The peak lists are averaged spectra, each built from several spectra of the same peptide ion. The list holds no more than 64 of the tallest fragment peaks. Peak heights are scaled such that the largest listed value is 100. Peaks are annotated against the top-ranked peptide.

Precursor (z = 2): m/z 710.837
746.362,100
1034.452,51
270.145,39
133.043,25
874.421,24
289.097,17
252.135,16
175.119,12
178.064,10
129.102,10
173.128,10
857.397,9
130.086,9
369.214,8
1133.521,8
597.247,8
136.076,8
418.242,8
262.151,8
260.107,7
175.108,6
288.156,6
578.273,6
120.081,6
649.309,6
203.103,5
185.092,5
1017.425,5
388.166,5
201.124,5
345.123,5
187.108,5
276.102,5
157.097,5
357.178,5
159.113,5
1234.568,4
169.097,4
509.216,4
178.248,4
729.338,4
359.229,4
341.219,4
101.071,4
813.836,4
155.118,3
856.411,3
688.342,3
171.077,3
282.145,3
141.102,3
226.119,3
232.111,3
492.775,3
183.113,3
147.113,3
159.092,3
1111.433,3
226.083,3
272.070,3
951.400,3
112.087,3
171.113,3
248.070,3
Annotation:
746.36 → y7
1034.45 → y9
270.15 → b3-H2O
133.04 → C(cam) immonium
874.42 → y8
289.10 → internal C(cam)Q
175.12 → y1
129.10 → internal GV-CO
173.13 → internal TV-CO
857.40 → y8-NH3
369.21 → b4-H2O
1133.52 → y10
418.24 → y4
262.15 → y2
260.11 → internal VC(cam)
288.16 → b3
578.27 → y5
649.31 → y6
1017.43 → y9-NH3
388.17 → internal VC(cam)Q
201.12 → internal TV
187.11 → b2
157.10 → internal GV
159.11 → a2
1234.57 → y11
169.10 → b2-H2O
509.22 → y9-NH3(2+)
729.34 → y7-NH3
101.07 → Q immonium
856.41 → y8-H2O
226.12 → internal QP
232.11 → internal VC(cam)-CO
183.11 → internal TV-H2O
112.09 → R-NH3 immonium
Ranking:
1. VSTVC(cam)QPAC(cam)GVSR (prob. 99%)
Formula: C56H97N19O20S2 | Cleavages seen: 10 of 12 | From protein: Keratin-associated protein 11-1 (KRTAP11-1, Q8IUC1) | Location: 137-149 | Taxon: Homo sapiens

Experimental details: The sample under study is from Homo sapiens. Method used for fragmentation: HCD.